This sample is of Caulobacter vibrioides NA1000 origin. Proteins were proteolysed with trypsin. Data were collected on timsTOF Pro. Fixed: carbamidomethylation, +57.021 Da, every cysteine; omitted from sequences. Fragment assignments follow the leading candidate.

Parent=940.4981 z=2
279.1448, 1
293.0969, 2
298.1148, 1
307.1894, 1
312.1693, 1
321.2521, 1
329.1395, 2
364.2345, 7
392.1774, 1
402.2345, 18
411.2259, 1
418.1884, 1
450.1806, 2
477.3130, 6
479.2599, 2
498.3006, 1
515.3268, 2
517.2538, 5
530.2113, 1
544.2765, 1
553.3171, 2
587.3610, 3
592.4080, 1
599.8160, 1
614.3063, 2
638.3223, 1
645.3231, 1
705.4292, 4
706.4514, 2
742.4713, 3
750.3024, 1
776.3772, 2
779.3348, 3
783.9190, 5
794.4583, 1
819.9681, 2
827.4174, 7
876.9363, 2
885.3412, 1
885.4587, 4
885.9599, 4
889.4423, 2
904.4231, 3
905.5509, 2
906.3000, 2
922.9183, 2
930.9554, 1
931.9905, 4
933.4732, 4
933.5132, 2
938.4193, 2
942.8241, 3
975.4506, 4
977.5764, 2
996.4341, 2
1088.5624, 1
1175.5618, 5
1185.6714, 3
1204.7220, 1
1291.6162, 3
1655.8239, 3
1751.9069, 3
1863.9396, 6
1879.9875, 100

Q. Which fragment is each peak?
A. y4 402.23 | y5 517.25 | y8 904.42 | y9 975.45 | y11 1175.56 | y15 2+ 827.42 | b3 364.23 | b4 477.31 | b6 705.43 | b8 905.55 | prec-NH3 2+ 931.99 | prec 1879.99 | int. HLLD 479.26

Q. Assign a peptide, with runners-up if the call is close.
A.
- LLHLLDSLAQVCDPGTK, probability 99%

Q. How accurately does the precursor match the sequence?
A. The deviation from the calculated m/z of 940.5009 is -3.0 ppm.

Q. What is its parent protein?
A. Pilus assembly ATPase CpaE (cpaE, A0A0H3CAK9), residues 190 to 206.

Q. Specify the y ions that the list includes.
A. y4, y5, y8, y9, y11 and y15.